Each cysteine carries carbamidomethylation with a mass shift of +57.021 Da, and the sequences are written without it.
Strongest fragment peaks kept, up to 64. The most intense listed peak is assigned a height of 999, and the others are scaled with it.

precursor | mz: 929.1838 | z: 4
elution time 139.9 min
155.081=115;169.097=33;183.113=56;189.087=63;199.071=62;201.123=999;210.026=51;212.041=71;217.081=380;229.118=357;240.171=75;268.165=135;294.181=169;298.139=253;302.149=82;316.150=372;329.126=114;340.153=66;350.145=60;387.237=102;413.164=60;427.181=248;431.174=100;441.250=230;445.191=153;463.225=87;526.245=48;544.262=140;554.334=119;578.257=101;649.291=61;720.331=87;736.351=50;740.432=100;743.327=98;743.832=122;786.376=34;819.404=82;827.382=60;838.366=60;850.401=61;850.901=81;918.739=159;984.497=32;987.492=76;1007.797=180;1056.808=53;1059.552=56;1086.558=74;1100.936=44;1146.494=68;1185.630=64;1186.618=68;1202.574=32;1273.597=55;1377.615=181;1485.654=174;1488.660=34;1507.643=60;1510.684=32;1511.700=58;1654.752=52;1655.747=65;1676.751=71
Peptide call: N[Deamidated]TVSIKSNSSATSGSAVGANGSYSSCPSCSISKSASSK - low
Precursor neutral mass: 3712.706 Da
Peak assignments:
155.081=115 = ?;169.097=33 = ?;183.113=56 = ?;189.087=63 = a2;199.071=62 = b2-18;201.123=999 = ?;210.026=51 = ?;212.041=71 = ?;217.081=380 = b2;229.118=357 = ?;240.171=75 = ?;268.165=135 = ?;294.181=169 = ?;298.139=253 = b3-18;302.149=82 = ?;316.150=372 = b3;329.126=114 = ?;340.153=66 = ?;350.145=60 = ?;387.237=102 = ?;413.164=60 = ?;427.181=248 = ?;431.174=100 = ?;441.250=230 = ?;445.191=153 = ?;463.225=87 = ?;526.245=48 = ?;544.262=140 = ?;554.334=119 = ?;578.257=101 = ?;649.291=61 = ?;720.331=87 = ?;736.351=50 = ?;740.432=100 = ?;743.327=98 = y14^2+;743.832=122 = y14^2+ isotope;786.376=34 = ?;819.404=82 = ?;827.382=60 = ?;838.366=60 = ?;850.401=61 = ?;850.901=81 = ?;918.739=159 = ?;984.497=32 = ?;987.492=76 = ?;1007.797=180 = ?;1056.808=53 = ?;1059.552=56 = ?;1086.558=74 = ?;1100.936=44 = ?;1146.494=68 = y23^2+;1185.630=64 = ?;1186.618=68 = ?;1202.574=32 = ?;1273.597=55 = ?;1377.615=181 = ?;1485.654=174 = y14;1488.660=34 = ?;1507.643=60 = ?;1510.684=32 = b31^2+;1511.700=58 = ?;1654.752=52 = ?;1655.747=65 = ?;1676.751=71 = ?

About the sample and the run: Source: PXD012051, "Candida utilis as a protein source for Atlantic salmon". Species of origin: Salmo salar. Atlantic salmon were fed a fishmeal control diet or diets with soybean meal and/or Candida utilis yeast to study distal intestine responses and plasma proteome changes. Plasma from four fish per diet (fishmeal, soybean meal, soybean meal plus 200 g/kg C. utilis, fishmeal plus 200 g/kg C. utilis) was sampled after 30 days of feeding and analysed by label-free proteomics. Conditions of this sample: material: blood plasma. Proteolysis was carried out with trypsin. The instrument was Q Exactive.